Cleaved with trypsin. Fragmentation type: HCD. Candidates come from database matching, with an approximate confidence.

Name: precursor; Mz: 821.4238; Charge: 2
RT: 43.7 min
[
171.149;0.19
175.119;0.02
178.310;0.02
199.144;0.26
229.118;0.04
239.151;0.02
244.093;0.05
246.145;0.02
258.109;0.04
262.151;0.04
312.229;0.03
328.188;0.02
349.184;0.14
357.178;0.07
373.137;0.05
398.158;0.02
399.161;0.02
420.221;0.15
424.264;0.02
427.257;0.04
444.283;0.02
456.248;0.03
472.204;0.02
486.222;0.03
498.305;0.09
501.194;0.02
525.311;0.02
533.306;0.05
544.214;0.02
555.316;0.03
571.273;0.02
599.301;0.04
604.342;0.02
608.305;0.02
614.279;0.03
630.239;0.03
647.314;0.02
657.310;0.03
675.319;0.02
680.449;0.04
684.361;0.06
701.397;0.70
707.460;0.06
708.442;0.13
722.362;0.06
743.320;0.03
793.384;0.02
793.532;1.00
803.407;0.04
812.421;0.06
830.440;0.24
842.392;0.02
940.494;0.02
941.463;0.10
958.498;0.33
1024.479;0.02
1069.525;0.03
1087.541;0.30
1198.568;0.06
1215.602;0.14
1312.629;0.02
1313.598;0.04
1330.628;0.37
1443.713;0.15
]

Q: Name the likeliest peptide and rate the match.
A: VVIDQEQEPALASSR
Confidence in the match: secure

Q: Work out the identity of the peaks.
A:
ion	m/z
a2	171.149
y1	175.119
b2	199.144
internal ID	229.118
internal DQ	244.093
internal QE	258.109
y2	262.151
b3	312.229
internal VID	328.188
y3	349.184
internal IDQ	357.178
internal DQE	373.137
y4	420.221
b4	427.257
internal VIDQ	456.248
internal IDQE	486.222
internal DQEQ	501.194
y5	533.306
b5	555.316
y11-18^2	599.301
y6	604.342
y11^2	608.305
y12-17^2	657.310
b6	684.361
y7	701.397
y13^2	722.362
b7	812.421
y8	830.440
y9-18	940.494
b8	941.463
y9	958.498
y10-18	1069.525
y10	1087.541
y11-17	1198.568
y11	1215.602
y12-18	1312.629
y12-17	1313.598
y12	1330.628
y13	1443.713

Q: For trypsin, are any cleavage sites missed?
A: Missed cleavages: none.

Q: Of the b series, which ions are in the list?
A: b2, b3, b4, b5, b6, b7 and b8.

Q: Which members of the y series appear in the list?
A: y1, y2, y3, y4, y5, y6, y7, y8, y9, y10, y11, y12 and y13.

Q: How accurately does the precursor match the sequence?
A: Calculated m/z: 821.4258; error: -2.4 ppm.